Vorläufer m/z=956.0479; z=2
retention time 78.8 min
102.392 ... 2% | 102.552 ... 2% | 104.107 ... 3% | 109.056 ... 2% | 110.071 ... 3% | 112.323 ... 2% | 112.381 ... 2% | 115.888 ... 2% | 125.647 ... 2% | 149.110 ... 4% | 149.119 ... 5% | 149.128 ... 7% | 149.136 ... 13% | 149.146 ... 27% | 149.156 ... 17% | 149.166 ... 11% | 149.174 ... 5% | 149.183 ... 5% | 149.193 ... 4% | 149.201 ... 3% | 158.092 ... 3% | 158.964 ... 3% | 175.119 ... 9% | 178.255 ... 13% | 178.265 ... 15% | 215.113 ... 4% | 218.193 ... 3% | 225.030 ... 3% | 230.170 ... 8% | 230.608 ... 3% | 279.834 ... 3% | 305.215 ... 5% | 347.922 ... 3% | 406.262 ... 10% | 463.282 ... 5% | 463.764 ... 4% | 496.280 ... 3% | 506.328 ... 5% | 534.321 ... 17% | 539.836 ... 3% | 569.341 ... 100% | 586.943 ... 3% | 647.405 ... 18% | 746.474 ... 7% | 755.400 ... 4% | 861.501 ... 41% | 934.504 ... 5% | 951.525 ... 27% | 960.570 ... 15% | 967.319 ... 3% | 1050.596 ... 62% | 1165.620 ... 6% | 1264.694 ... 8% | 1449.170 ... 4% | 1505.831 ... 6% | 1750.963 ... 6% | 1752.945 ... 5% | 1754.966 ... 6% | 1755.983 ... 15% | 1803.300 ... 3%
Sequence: (+304.21)-TGAIVDVPVGEE(-18.01)LLGR (confidence 60%); alternatively (+304.21)-TGAIVDVPVGE(-18.01)ELLGR (confidence 30%)
The peaks do not settle the modification site.
Explained peaks for the leading candidate: y1 = 175.119 | y5 = 569.341 | y7 = 755.400 | y9 = 951.525 | y10 = 1050.596 | y11 = 1165.620 | y12 = 1264.694 | y15 = 1505.831 | b1 = 406.262 | b2 = 463.282 | b3 = 534.321 | b4 = 647.405 | b5 = 746.474 | b6 = 861.501 | b7 = 960.570 | y1-17 = 158.092 | y2-17 = 215.113 | y9-17 = 934.504 | a3 = 506.328 | intact tag = 305.215

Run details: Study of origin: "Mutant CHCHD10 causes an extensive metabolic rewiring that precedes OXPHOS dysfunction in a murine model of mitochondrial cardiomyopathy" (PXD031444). The sample was taken from Mus musculus. The sample: material: heart. The proteins were cleaved with trypsin. Instrument and fragmentation method: Orbitrap Fusion Lumos, HCD.